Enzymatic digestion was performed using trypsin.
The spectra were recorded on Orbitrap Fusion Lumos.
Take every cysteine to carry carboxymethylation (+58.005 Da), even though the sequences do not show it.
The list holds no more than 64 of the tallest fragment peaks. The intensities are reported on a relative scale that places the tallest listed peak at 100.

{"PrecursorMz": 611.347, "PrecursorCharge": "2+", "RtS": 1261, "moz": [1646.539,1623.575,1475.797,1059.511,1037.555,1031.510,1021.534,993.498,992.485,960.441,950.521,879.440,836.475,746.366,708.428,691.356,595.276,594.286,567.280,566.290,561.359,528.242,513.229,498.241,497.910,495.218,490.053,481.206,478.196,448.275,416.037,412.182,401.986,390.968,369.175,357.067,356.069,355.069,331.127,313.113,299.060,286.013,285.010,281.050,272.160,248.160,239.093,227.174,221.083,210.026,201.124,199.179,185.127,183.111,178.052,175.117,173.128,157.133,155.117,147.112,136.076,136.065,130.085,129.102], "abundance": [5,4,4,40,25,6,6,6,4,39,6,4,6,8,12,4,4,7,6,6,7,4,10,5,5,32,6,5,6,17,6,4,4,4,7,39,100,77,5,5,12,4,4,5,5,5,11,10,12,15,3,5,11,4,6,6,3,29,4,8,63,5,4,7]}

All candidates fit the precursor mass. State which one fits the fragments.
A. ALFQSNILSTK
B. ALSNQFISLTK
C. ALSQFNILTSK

B (ALSNQFISLTK).

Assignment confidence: very strong, 99%
Ions assigned: 147.11 is y1, 248.16 is y2, 448.28 is y4, 561.36 is y5, 708.43 is y6, 836.48 is y7, 950.52 is y8, 1037.56 is y9, 185.13 is b2, 272.16 is b3, 129.10 is y1-18, 130.09 is y1-17, 369.18 is b4-17, 157.13 is a2